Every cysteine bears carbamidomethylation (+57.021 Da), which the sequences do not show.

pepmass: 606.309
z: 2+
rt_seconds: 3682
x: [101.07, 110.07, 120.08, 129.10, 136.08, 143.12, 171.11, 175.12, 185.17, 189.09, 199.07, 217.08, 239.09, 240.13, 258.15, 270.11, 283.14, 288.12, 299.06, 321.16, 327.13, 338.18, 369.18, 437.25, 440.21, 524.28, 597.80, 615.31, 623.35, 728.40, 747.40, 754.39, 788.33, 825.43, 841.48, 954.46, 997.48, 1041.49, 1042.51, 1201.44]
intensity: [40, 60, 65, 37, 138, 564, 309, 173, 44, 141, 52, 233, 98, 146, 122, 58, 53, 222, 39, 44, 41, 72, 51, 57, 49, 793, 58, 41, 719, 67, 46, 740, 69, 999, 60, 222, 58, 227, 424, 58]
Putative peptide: GLSEAMVSVYR (confidence 0.99)
Chemical formula: C52H86N14O17S; Monoisotopic mass: 1210.6016 Da; Share of listed intensity explained: 83%; Cleavages seen: 9 of 10; Organism: Drosophila melanogaster
Fragment matches: y7 = 825.43; y4 = 524.28; y6 = 754.39; y5 = 623.35; a2 = 143.12; b2 = 171.11; int(SE) = 217.08; y9 = 1041.49; y8 = 954.46; int(SEA) = 288.12; y1 = 175.12; b3-18 = 240.13; int(SE-28) = 189.09; imm. Y = 136.08; b3 = 258.15; y2 = 338.18; precursor-17(2+) = 597.80; int(SEA-18) = 270.11; y3 = 437.25; int(SE-18) = 199.07; b4-18 = 369.18; b5-18 = 440.21; y2-17 = 321.16

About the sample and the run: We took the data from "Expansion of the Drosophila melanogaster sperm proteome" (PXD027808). Species: Drosophila melanogaster. Recorded for this sample: strain: w1118; material: sperm from seminal vesicles; time: 7 days old; medium: cornmeal medium. The proteins had been digested by trypsin. The mass spectrometer was Q Exactive.